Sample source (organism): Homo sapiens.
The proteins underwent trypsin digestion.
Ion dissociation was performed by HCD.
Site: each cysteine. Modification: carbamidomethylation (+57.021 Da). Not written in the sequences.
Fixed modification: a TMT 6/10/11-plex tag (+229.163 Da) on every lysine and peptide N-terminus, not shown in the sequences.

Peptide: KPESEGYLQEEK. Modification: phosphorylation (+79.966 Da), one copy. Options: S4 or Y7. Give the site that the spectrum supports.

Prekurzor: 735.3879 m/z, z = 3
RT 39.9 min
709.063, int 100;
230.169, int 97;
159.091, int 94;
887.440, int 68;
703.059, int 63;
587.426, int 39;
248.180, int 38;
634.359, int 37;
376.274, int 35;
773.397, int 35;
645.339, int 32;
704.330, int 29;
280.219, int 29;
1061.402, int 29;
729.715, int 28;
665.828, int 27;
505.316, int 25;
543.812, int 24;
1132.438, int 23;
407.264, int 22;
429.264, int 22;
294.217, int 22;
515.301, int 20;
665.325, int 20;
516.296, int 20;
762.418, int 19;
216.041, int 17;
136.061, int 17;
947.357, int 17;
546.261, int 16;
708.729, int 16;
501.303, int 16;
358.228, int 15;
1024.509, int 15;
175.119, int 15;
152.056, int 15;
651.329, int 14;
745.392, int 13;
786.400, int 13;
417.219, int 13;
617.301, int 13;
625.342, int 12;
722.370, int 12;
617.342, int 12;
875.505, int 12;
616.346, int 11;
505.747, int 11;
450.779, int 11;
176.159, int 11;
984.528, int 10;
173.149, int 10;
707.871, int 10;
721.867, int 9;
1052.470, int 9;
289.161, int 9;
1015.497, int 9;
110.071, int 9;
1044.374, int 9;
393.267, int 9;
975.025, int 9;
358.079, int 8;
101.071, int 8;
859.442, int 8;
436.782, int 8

The modification is located at Y7, i.e. KPESEGY[Phospho]LQEEK. b4^2 at 450.779, b5^2 at 515.301 and b6^2 at 543.812 can be explained by Y7 but not by S4.

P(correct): 0.99
Explained peaks:
376.274,y1
505.316,y2
634.359,y3
762.418,y4
875.505,y5
587.426,b1
294.217,b1^2
407.264,b3^2
450.779,b4^2
515.301,b5^2
543.812,b6^2
665.325,b7^2
721.867,b8^2
616.346,y3-H2O
745.392,y4-NH3
729.715,prec-NH3^3
101.071,Imm-Q
216.041,Imm-Y(ph)
230.169,intact tag
665.828,b7^2 13C
722.370,b8^2 13C